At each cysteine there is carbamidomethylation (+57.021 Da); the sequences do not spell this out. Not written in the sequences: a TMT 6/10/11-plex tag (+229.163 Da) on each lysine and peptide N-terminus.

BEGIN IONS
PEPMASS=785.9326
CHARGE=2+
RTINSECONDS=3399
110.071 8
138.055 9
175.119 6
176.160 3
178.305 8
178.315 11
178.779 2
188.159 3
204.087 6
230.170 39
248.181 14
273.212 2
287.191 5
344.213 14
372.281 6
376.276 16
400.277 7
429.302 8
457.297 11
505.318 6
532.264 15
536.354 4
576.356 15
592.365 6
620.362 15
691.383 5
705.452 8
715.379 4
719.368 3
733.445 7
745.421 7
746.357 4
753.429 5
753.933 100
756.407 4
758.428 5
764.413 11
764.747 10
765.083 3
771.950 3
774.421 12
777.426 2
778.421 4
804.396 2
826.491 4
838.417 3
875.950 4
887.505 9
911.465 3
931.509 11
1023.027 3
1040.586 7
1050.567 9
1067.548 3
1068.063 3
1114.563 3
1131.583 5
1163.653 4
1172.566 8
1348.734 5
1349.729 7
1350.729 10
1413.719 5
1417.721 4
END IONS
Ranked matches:
  NLYIM(+15.99)DAEK (prob. 99%)
Mods: oxidation on M5; Molecular formula: C64[13C]8H117N13[15N]2O21S; Error: +1.8 ppm; Bond coverage: 8 of 8; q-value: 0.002
Peak annotations:
230.17	tag ion
344.21	b1
376.28	y1
429.30	a2
457.30	b2
505.32	y2
576.36	y3
592.37	a3
620.36	b3
691.38	y4
705.45	a4
733.45	b4
753.93	p-CH4SO++
774.42	y5-CH4SO
777.43	p-NH3++
838.42	y5
887.51	y6-CH4SO
931.51	b6-CH4SO
1050.57	y7-CH4SO
1114.56	y7
1131.58	b8-CH4SO
1163.65	y8-CH4SO

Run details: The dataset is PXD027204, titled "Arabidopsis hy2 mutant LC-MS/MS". Derived from Arabidopsis thaliana. The digestion used trypsin. Acquisition: HCD on Orbitrap Fusion Lumos.